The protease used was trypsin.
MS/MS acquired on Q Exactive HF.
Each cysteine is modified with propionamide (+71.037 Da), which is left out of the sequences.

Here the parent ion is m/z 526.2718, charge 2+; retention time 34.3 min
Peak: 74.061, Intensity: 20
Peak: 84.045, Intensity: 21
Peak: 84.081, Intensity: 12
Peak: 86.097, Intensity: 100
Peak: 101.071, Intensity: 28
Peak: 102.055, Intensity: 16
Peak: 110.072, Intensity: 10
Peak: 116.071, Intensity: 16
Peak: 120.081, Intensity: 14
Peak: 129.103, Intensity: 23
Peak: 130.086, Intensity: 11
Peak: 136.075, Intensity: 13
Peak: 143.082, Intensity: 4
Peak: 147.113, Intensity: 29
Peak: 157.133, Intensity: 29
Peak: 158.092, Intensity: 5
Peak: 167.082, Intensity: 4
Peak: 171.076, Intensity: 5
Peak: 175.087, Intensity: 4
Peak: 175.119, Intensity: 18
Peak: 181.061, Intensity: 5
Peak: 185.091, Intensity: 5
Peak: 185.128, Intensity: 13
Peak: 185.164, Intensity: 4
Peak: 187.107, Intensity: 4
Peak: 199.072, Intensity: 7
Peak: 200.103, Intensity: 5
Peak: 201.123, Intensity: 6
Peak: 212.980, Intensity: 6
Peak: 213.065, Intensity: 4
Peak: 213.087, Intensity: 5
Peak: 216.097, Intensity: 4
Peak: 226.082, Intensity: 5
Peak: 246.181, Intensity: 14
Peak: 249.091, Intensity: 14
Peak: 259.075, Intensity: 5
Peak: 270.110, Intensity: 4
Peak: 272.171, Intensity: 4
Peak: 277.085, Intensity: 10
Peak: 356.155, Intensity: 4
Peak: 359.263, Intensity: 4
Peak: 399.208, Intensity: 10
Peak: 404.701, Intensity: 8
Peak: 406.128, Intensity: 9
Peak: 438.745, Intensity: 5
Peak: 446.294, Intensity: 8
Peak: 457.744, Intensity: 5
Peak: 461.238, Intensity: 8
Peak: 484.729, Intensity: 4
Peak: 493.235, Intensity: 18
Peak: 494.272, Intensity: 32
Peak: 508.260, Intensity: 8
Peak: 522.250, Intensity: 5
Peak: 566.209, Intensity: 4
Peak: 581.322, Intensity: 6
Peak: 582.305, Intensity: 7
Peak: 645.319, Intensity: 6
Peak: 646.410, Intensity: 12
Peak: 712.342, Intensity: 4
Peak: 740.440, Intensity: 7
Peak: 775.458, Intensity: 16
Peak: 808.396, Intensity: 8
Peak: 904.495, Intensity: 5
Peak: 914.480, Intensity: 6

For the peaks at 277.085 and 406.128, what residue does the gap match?
Delta = 129.043; match: glutamate (E) (residue mass 129.043).

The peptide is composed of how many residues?
Residues: 9.

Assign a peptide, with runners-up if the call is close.
M[Oxidation]EESLSIVK
Estimated confidence: very high

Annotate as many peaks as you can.
ion	m/z
immonium E-H2O	84.045
immonium K-NH3	84.081
immonium L/I	86.097
immonium E	102.055
y1-H2O	129.103
y1-NH3	130.086
y1	147.113
b2-CH4SO	213.087
y2	246.181
a2	249.091
b2-H2O	259.075
b2	277.085
y3	359.263
b3	406.128
y4	446.294
precursor-CH4SO++	494.272
y6	646.410
y7	775.458
y8	904.495

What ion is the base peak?
What appears at m/z 86.097 is immonium L/I, namely the immonium ion of leucine or isoleucine.

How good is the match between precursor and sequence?
The error is +2.2 ppm, given a calculated m/z of 526.2706.

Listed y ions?
y1, y2, y3, y4, y6, y7 and y8.